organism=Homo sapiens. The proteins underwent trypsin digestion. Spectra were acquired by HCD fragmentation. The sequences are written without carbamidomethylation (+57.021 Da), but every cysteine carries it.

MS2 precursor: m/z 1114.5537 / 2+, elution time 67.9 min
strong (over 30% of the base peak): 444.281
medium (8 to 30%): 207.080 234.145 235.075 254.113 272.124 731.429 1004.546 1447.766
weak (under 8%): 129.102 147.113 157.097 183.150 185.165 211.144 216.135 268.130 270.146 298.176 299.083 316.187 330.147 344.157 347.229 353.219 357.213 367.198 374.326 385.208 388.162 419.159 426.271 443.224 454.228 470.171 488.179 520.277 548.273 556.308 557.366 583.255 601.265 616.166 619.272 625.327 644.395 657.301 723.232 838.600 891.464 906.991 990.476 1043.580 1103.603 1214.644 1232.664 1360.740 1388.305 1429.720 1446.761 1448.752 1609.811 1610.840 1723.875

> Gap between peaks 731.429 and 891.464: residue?
They sit 160.035 apart, and that matches cysteine (C) with carbamidomethylation (residue mass 160.031).

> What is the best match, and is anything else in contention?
{"M[+15.9949]SPSSLYSQQVLCSSIPLSK": 0.99}

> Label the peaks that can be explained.
ion	m/z
y1	147.11
y2	234.15
y3	347.23
y4	444.28
y5	557.37
y6	644.40
y7	731.43
y8	891.46
y9	1004.55
y10	1103.60
y13	1446.76
y14	1609.81
b2	235.08
b4	419.16
b6	619.27
y1-H2O	129.10
y2-H2O	216.14
y4-H2O	426.27
y11-NH3	1214.64
y13-NH3	1429.72
b3-CH4SO	268.13
b5-H2O	488.18
b6-H2O	601.27
a2	207.08
internal-IP-CO	183.15
internal-IP	211.14
internal-SPS-H2O	254.11
internal-SPS	272.12
internal-SIP	298.18
internal-SQQ	344.16
internal-PSSL	385.21
internal-SQQV	443.22
internal-PSSLY	548.27
y13 M+1	1447.77

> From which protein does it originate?
Afadin- and alpha-actinin-binding protein (SSX2IP, Q9Y2D8), residues 28 to 47.

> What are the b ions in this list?
b2, b4 and b6.